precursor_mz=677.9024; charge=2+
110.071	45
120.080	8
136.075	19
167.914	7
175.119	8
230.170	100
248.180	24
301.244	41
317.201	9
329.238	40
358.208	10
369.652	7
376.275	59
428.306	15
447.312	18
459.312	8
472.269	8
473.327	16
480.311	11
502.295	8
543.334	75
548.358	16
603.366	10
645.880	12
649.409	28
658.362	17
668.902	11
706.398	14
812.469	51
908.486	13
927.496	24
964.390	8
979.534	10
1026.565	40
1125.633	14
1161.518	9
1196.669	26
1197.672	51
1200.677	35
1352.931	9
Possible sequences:
- [TMT6plex]-VVDYTTAK[TMT6plex] (confident)
Precursor error: -0.5 ppm; Share of listed intensity explained: 61%; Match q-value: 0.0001; Order not shown by the fragments: none
Marked peaks: {"230.170": "tag ion", "543.334": "b3", "376.275": "y1", "812.469": "y5", "301.244": "a1", "329.238": "b1", "1026.565": "y7", "649.409": "y4", "927.496": "y6", "136.075": "Y immonium", "447.312": "y2", "548.358": "y3", "428.306": "b2", "706.398": "b4", "908.486": "b6", "668.902": "precursor-H2O²⁺", "979.534": "b7"}

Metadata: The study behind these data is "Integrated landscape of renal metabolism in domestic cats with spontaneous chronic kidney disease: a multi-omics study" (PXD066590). The origin of the sample is Felis catus. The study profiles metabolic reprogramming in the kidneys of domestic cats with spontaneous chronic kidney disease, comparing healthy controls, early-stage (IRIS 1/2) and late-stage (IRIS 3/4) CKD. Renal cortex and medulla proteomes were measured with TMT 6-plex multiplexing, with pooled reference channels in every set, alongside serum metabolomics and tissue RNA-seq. Sample details: material: kidney medulla. The digesting enzyme was trypsin. Which instrument? Orbitrap Fusion Lumos.